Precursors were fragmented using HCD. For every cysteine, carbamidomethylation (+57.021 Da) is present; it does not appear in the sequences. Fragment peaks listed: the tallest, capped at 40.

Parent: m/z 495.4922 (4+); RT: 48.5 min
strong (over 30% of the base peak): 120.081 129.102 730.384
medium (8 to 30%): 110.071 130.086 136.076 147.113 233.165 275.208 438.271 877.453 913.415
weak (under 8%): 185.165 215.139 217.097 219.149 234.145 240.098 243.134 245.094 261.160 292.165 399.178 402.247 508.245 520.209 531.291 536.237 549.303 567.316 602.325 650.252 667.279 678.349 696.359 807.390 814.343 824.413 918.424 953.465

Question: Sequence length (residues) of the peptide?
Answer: 15 residues in total.

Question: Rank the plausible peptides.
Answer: FNHHMFVLEQEEYKK
Confidence: near certain

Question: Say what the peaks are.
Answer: 120.081: imm(F); 129.102: y1-H2O; 136.076: imm(Y); 110.071: imm(H); 147.113: y1; 130.086: y1-NH3; 438.271: y3; 913.415: b7; 275.208: y2; 536.237: b4; 292.165: internal YK; 814.343: b6; 667.279: b5; 215.139: internal LE-CO; 807.390: y6-NH3; 953.465: y7; 696.359: y5; 520.209: internal NHHM; 567.316: y4; 243.134: internal LE; 824.413: y6; 399.178: b3; 549.303: y4-H2O; 650.252: b5-NH3; 678.349: y5-H2O; 245.094: b2-NH3; 508.245: a4

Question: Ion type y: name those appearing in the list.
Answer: y1, y2, y3, y4, y5, y6 and y7.